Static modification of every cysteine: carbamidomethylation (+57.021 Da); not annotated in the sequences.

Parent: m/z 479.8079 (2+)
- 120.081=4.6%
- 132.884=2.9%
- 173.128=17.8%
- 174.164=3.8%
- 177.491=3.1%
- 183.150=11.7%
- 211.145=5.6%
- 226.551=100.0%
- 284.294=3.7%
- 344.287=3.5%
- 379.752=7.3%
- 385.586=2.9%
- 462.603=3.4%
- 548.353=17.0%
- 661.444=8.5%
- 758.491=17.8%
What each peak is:
m/z 120.081: imm(F)
m/z 173.128: a2
m/z 379.752: y6 2+
m/z 548.353: y4
m/z 661.444: y5
m/z 758.491: y6
Candidate sequences:
1. SLPLLFIR (0.90)
PTMs: none; Monoisotopic mass: 957.6011 Da; Mass error: +0.1 ppm; Intensity explained: 34%; Neutral mass: 957.601 Da

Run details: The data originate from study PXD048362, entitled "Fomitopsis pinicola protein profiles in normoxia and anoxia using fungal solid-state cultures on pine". The material is from Fomitopsis pinicola. Proteins were cut into peptides with trypsin. The instrument used was Orbitrap Exploris 480.